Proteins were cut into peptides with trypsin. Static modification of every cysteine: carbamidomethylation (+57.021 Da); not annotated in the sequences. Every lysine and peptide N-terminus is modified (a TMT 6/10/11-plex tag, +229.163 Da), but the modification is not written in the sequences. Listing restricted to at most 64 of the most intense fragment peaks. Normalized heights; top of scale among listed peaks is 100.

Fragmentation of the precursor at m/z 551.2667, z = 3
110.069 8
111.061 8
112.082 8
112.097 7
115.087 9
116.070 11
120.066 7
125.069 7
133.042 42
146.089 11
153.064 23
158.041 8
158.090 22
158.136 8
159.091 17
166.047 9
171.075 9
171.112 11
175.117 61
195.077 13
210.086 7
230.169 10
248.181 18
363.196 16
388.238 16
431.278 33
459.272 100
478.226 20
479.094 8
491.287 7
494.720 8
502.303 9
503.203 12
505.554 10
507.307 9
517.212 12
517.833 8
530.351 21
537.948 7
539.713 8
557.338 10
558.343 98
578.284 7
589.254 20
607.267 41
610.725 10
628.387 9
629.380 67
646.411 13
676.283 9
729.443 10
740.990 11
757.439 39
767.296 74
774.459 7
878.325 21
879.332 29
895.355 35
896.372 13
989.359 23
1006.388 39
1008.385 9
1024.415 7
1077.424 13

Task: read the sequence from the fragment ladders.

Converting the precursor at m/z 551.2667 (3+) to neutral mass gives 1650.778 Da.

y ladder from the C-terminus, baseline water + proton = 19.018:
y1 175.117: +156.099 = R
y3 363.196: +188.079 = a mass that would fit G + M, or S + T
y4 478.226: +115.030 = D
y5 607.267: +129.041 = E
y6 767.296: +160.029 = C(+57.02)
y7 895.355: +128.059 = Q
Mass difference, last y ion to MH+: 756.43 = a gap that this step does not resolve

The b ladder begins at 1.007 (a proton) and is read from the N-terminus:
b2 388.238: +387.231 = a mass that would fit A + S, or G + T, after taking off the terminal +229.16
b3 459.272: +71.034 = A
b4 558.343: +99.071 = V
b5 629.380: +71.037 = A
b6 757.439: +128.059 = Q

What the steps support is <387.231>AVAQQCED<188.079>R; they leave the rest open.

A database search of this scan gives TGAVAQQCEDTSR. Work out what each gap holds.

387.231 = (+229.16)-TG (calculated 387.232)
188.079 = TS (calculated 188.080)
Peptide mass: 1650.783 Da (calculated).

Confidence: 0.99
Assigned peaks: immonium C(cam) 133.04, y1-NH3 158.09, internal AV 171.11, y1 175.12, intact tag 230.17, y3 363.20, b2 388.24, a3 431.28, b3 459.27, y4 478.23, y8-H2O 2+ 503.20, a4 530.35, b4 558.34, y5-H2O 589.25, y5 607.27, b5 629.38, a6 729.44, b6 757.44, y6 767.30, y7-NH3 878.33, y7 895.36, y8-NH3 1006.39, y9-NH3 1077.42